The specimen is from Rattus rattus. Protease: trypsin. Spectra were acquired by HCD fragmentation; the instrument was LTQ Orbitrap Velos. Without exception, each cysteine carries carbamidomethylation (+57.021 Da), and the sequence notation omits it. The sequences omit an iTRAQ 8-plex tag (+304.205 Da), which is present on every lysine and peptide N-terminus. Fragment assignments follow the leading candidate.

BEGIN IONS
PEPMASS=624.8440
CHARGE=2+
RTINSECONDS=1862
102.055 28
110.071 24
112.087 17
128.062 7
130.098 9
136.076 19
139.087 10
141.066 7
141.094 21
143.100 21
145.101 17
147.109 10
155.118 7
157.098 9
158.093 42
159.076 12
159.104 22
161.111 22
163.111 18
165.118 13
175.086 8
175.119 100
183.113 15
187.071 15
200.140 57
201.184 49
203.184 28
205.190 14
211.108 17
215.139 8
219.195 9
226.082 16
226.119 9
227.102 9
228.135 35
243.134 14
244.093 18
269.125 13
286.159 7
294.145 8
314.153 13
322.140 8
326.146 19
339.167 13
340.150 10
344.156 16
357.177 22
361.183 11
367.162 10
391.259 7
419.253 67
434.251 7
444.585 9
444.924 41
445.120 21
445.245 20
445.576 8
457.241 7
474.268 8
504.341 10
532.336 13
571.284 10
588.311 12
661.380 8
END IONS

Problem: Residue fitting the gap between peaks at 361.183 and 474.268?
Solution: The distance between the peaks is 113.085, which fits the residue mass of leucine or isoleucine (L/I), 113.084.

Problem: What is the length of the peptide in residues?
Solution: Residues: 8.

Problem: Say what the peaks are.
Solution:
mz,ion
175.119,y1+ +R
361.183,y3+ +GE
474.268,y4+ +L
588.311,y5+ +N
419.253,b1+ +N
532.336,b2+ +L
661.380,b3+ +E
158.093,y1-NH3+
344.156,y3-NH3+
457.241,y4-NH3+
571.284,y5-NH3+
391.259,a1+
504.341,a2+
339.167,int. LEN-H2O
357.177,int. LEN
102.055,immonium E
112.087,immonium R-NH3

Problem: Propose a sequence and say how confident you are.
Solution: NLENLGER 99%

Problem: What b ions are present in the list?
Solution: b1, b2 and b3.

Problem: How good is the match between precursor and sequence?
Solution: -3.4 ppm, based on a calculated m/z of 624.8461.